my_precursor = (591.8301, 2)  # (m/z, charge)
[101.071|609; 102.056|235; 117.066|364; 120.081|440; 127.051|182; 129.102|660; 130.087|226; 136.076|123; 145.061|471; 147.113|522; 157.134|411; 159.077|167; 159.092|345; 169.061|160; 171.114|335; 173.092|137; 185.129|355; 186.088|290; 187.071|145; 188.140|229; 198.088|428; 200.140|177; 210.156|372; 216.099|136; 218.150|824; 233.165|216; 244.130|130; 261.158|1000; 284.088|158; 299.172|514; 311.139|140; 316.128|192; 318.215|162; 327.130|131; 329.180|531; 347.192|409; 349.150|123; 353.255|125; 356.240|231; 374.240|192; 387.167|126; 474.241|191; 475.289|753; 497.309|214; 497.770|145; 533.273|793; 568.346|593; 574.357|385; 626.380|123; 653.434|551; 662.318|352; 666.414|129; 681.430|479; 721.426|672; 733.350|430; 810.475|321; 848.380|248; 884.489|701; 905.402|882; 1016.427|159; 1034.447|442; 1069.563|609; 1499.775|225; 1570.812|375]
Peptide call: IGQYFVTINK
Certainty: 99%
Could also be: none
PTMs: none | Formula: C56H87N13O15 | Calculated monoisotopic mass: 1181.6445 Da | Bonds covered: 9 of 9 | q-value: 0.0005 | Source protein: Uncharacterized protein YydD (yydD, Q45598) | Position in protein: 541-550 | Taxon: Bacillus subtilis | Measured neutral mass: 1181.646 Da | Stretches of unproven order: none
Identified fragments: 101.071 (imm(Q)) | 120.081 (imm(F)) | 129.102 (y1-H2O) | 130.087 (y1-NH3) | 136.076 (imm(Y)) | 147.113 (y1) | 171.114 (b2) | 244.130 (y2-NH3) | 261.158 (y2) | 299.172 (b3) | 349.150 (int. GQY) | 374.240 (y3) | 475.289 (y4) | 497.770 (y8-H2O^2) | 574.357 (y5) | 721.426 (y6) | 884.489 (y7) | 1069.563 (y9)

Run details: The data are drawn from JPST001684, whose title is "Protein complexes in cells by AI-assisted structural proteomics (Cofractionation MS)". Sample: Bacillus subtilis subsp. subtilis str. 168. Experimental condition: strain: 168. Proteolysis was carried out with trypsin. Spectrometer: Q Exactive.